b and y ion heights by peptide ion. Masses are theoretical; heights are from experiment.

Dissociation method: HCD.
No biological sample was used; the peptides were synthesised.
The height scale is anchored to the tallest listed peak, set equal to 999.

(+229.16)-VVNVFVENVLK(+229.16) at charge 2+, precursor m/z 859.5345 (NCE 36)
Mz:329.239 rel:999 ann:b1
Mz:376.276 rel:739 ann:y1
Mz:428.307 rel:480 ann:b2
Mz:489.360 rel:430 ann:y2
Mz:542.350 rel:609 ann:b3
Mz:588.428 rel:140 ann:y3
Mz:641.418 rel:390 ann:b4
Mz:702.471 rel:200 ann:y4
Mz:788.487 rel:320 ann:b5
Mz:831.514 rel:200 ann:y5
Mz:887.555 rel:160 ann:b6
Mz:930.582 rel:130 ann:y6
Mz:1016.598 rel:110 ann:b7
Mz:1077.651 rel:150 ann:y7
Mz:1130.641 rel:70 ann:b8
Mz:1176.719 rel:40 ann:y8
Mz:1229.709 rel:50 ann:b9
Mz:1290.762 rel:40 ann:y9
Mz:1389.830 rel:40 ann:y10

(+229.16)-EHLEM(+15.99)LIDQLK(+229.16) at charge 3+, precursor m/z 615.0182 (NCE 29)
Mz:305.182 rel:10 ann:b3(2+)
Mz:309.213 rel:20 ann:y3(2+)
Mz:366.726 rel:10 ann:y4(2+)
Mz:369.703 rel:120 ann:b4(2+)
Mz:376.276 rel:370 ann:y1
Mz:423.268 rel:10 ann:y5(2+)
Mz:443.221 rel:999 ann:b5(2+)
Mz:489.360 rel:270 ann:y2
Mz:496.272 rel:60 ann:b2
Mz:499.763 rel:959 ann:b6(2+)
Mz:553.328 rel:10 ann:y7(2+)
Mz:556.305 rel:200 ann:b7(2+)
Mz:613.818 rel:310 ann:b8(2+)
Mz:617.418 rel:200 ann:y3
Mz:677.847 rel:170 ann:b9(2+)
Mz:732.445 rel:569 ann:y4
Mz:734.389 rel:50 ann:b10(2+)
Mz:738.398 rel:70 ann:b4
Mz:845.529 rel:120 ann:y5
Mz:885.434 rel:30 ann:b5
Mz:958.613 rel:20 ann:y6
Mz:998.518 rel:40 ann:b6
Mz:1111.602 rel:20 ann:b7
Mz:1226.629 rel:10 ann:b8

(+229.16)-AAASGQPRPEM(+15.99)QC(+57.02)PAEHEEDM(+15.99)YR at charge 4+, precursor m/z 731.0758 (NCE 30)
Mz:175.119 rel:166 ann:y1
Mz:301.207 rel:83 ann:b1
Mz:372.244 rel:83 ann:b2
Mz:443.282 rel:166 ann:b3
Mz:484.777 rel:250 ann:b8(2+)
Mz:485.218 rel:333 ann:y3
Mz:498.198 rel:749 ann:y7(2+)
Mz:530.314 rel:166 ann:b4
Mz:562.719 rel:83 ann:y8(2+)
Mz:587.335 rel:83 ann:b5
Mz:597.825 rel:333 ann:b10(2+)
Mz:600.245 rel:83 ann:y4
Mz:646.764 rel:333 ann:y10(2+)
Mz:671.343 rel:333 ann:b11(2+)
Mz:688.658 rel:416 ann:b17(3+)
Mz:729.287 rel:416 ann:y5
Mz:735.372 rel:749 ann:b12(2+)
Mz:774.686 rel:166 ann:b19(3+)
Mz:813.029 rel:333 ann:b20(3+)
Mz:815.387 rel:999 ann:b13(2+)
Mz:858.330 rel:666 ann:y6
Mz:899.432 rel:333 ann:b15(2+)
Mz:963.954 rel:833 ann:b16(2+)
Mz:977.374 rel:83 ann:y15(2+)
Mz:995.389 rel:500 ann:y7
Mz:1124.431 rel:250 ann:y8
Mz:1195.468 rel:83 ann:y9
Mz:1292.521 rel:333 ann:y10